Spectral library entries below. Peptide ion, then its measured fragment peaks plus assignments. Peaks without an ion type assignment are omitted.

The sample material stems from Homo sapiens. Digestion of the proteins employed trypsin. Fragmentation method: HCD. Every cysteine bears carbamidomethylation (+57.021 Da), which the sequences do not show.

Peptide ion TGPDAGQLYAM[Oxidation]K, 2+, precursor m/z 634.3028
[101.071, 6] <Q immonium>
[129.103, 46] <y1-H2O>
[130.086, 18] <y1-NH3>
[136.076, 7] <Y immonium>
[147.113, 38] <y1>
[159.076, 6] <b2>
[213.087, 28] <int PD>
[270.108, 10] <int GPD>
[284.125, 9] <int PDA>
[294.148, 21] <y2>
[301.187, 6] <y3-CH4SO>
[353.142, 6] <b4-H2O>
[365.184, 20] <y3>
[371.157, 8] <b4>
[424.181, 16] <b5-H2O>
[442.194, 8] <b5>
[523.267, 26] <y10-CH4SO 2+>
[528.245, 21] <y4>
[555.267, 100] <y10 2+>
[574.776, 5] <y11-H2O 2+>
[583.784, 18] <y11 2+>
[625.301, 25] <precursor-H2O 2+>
[641.330, 19] <y5>
[762.413, 21] <y7-CH4SO>
[826.414, 48] <y7>
[833.449, 11] <y8-CH4SO>
[897.448, 29] <y8>
[948.478, 8] <y9-CH4SO>
[1012.481, 19] <y9>
Confidence: very high, 99%

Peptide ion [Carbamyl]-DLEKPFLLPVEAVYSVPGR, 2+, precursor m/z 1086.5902
[175.118, 3] <y1>
[201.123, 8] <int VE-CO>
[217.133, 3] <int PF-CO>
[229.118, 7] <int VE>
[240.134, 35] <int EK-H2O>
[243.133, 9] <int LE>
[244.130, 3] <a2>
[245.128, 18] <int PF>
[258.145, 8] <int EK>
[272.124, 38] <b2>
[312.167, 3] <y3-NH3>
[329.192, 20] <y3>
[358.212, 26] <int PFL>
[397.206, 4] <int PVEA>
[401.166, 9] <b3>
[428.261, 2] <y4>
[471.297, 11] <int PFLL>
[486.306, 8] <int KPFL>
[678.360, 3] <y6>
[848.461, 12] <y8>
[1173.622, 81] <y11>
[1286.711, 25] <y12>
[1399.783, 12] <y13>
[1546.844, 8] <y14>
[1643.911, 85] <y15>
[1644.912, 100] <y15 13C>
Confidence: very high, 99%

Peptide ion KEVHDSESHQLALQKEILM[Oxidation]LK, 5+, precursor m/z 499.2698
[101.072, 21] <Q immonium>
[102.055, 12] <E immonium>
[110.072, 33] <H immonium>
[129.102, 100] <y1-H2O>
[130.086, 11] <y1-NH3>
[147.113, 22] <y1>
[239.126, 15] <b4-NH3 2+>
[240.135, 20] <b2-H2O>
[296.640, 14] <b5-NH3 2+>
[350.492, 11] <b9 3+>
[393.179, 17] <b10 3+>
[407.231, 12] <y3>
[454.553, 11] <b12 3+>
[495.864, 68] <precursor-NH3 5+>
[496.065, 79] <precursor-NH3 5+ 13C>
[496.264, 34] <precursor-NH3 5+ 13C2>
[496.466, 18] <precursor-NH3 5+ 13C3>
[516.721, 13] <b9-NH3 2+>
[520.317, 29] <y4>
[569.405, 9] <y5-CH4SO>
[580.749, 7] <b10-NH3 2+>
[601.862, 14] <y10 2+>
[633.403, 29] <y5>
[637.290, 12] <b11-NH3 2+>
[658.400, 17] <y11 2+>
[672.812, 25] <b12-NH3 2+>
[681.321, 24] <b12 2+>
[737.871, 12] <b13 2+>
[738.372, 14] <b13 2+ 13C>
[762.446, 28] <y6>
[890.535, 11] <y7>
Confidence: very high, 99%

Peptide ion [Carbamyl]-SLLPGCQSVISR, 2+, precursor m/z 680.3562
[101.072, 6] <Q immonium>
[127.087, 4] <int PG-CO>
[155.082, 4] <int PG>
[173.128, 3] <int IS-CO>
[175.119, 15] <y1>
[201.123, 6] <int IS>
[226.119, 85] <b2-H2O>
[244.129, 35] <b2>
[245.129, 4] <y2-NH3>
[357.214, 4] <b3>
[375.236, 4] <y3>
[425.216, 4] <y7 2+>
[443.173, 4] <int PGCQ>
[474.305, 4] <y4>
[502.254, 28] <y9 2+>
[561.333, 13] <y5>
[849.418, 5] <y7>
[906.443, 21] <y8>
[985.461, 3] <b9>
[986.476, 5] <y9-NH3>
[1003.498, 100] <y9>
Confidence: very high, 99%

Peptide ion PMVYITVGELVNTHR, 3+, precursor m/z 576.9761
[110.072, 28] <H immonium>
[136.076, 54] <Y immonium>
[173.129, 13] <int TV-CO>
[175.119, 40] <y1>
[201.106, 50] <a2>
[201.123, 12] <int TV>
[215.139, 21] <int IT>
[229.101, 61] <b2>
[235.144, 12] <int VY-CO>
[239.115, 25] <int TH>
[263.140, 12] <int VY>
[300.155, 10] <int GEL>
[328.168, 35] <b3>
[413.225, 12] <y3>
[463.242, 11] <y8 2+>
[491.234, 31] <b4>
[527.269, 85] <y4>
[563.301, 11] <y10 2+>
[604.315, 11] <b5>
[609.312, 9] <y5-NH3>
[626.341, 57] <y5>
[687.359, 27] <b6-H2O>
[739.419, 36] <y6>
[868.463, 25] <y7>
[925.485, 100] <y8>
[1024.554, 24] <y9>
[1125.607, 29] <y10>
Confidence: very high, 99%